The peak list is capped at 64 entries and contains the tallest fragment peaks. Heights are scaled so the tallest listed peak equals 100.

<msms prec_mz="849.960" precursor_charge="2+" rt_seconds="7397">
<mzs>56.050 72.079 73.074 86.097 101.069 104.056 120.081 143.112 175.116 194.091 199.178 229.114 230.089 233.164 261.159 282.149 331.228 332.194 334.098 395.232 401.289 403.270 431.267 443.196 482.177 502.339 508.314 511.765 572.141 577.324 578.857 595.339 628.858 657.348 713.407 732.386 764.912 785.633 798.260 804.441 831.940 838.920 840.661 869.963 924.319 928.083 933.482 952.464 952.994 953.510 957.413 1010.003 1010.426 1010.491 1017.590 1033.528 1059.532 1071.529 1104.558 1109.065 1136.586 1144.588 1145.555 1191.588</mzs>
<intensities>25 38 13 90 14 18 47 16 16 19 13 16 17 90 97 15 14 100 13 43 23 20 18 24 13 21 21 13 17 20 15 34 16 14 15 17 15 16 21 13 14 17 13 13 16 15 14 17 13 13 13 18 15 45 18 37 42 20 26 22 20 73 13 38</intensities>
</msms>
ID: [-17.0265]-QAVLLSATEAAEMILR - high, 90%
Cleavages seen: 7 of 15
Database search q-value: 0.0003
Residues the ladder does not order: Q1-V3, T8-M13
Labelled peaks: 72.079 [V immonium], 86.097 [L/I immonium], 101.069 [Q immonium], 175.116 [y1], 282.149 [b3], 395.232 [b4], 401.289 [y3], 508.314 [b5], 577.324 [b6-H2O], 595.339 [b6], 1033.528 [y9], 1104.558 [y10], 1191.588 [y11]

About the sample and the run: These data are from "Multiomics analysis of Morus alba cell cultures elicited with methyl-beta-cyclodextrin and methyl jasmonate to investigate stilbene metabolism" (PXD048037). The sample under study is from Morus alba. Conditions of this sample: material: suspension culture cells; extract: total protein, phenol extraction, tryptic digest; treatment: control (unelicited); time: 72 h. Digestion enzyme: trypsin. The instrument in this experiment was 6550 iFunnel Q-TOF LC/MS; ions were fragmented by CID.